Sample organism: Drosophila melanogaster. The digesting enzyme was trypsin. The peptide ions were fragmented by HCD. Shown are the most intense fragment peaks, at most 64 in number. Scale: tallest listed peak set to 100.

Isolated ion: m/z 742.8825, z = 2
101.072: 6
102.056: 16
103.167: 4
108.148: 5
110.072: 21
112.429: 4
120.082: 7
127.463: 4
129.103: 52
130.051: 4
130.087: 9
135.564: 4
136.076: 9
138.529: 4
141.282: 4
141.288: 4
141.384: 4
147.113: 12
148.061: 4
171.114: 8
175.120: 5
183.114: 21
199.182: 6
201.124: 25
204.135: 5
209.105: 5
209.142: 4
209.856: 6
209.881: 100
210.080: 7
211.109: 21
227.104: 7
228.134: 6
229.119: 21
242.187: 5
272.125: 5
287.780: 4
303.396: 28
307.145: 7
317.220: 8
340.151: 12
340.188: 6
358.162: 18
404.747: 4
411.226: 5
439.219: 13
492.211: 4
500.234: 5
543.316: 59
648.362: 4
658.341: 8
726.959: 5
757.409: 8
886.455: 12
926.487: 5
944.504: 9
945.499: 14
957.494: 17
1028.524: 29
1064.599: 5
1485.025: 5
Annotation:
- a(1), 102.06
- y(1)-H2O, 129.10
- y(1)-NH3, 130.09
- y(1), 147.11
- internal VA, 171.11
- a(2), 201.12
- y(2), 204.14
- b(2)-H2O, 211.11
- internal PE, 227.10
- b(2), 229.12
- internal AAE, 272.13
- y(3), 317.22
- b(3)-H2O, 340.15
- internal PEL, 340.19
- b(3), 358.16
- b(4)-H2O, 439.22
- y(5), 543.32
- y(6), 658.34
- y(7), 757.41
- y(8), 886.46
- y(9), 957.49
- y(10), 1028.52
Matches: {"EVEVAAEVDPELGK": "99%"}
Calculated monoisotopic mass: 1483.7406 Da
Error: +6.6 ppm
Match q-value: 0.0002
Protein match: polyribonucleotide nucleotidyltransferase (PNPase, Q5U1D1)
Position in protein: 269-282
Measured neutral mass: 1483.750 Da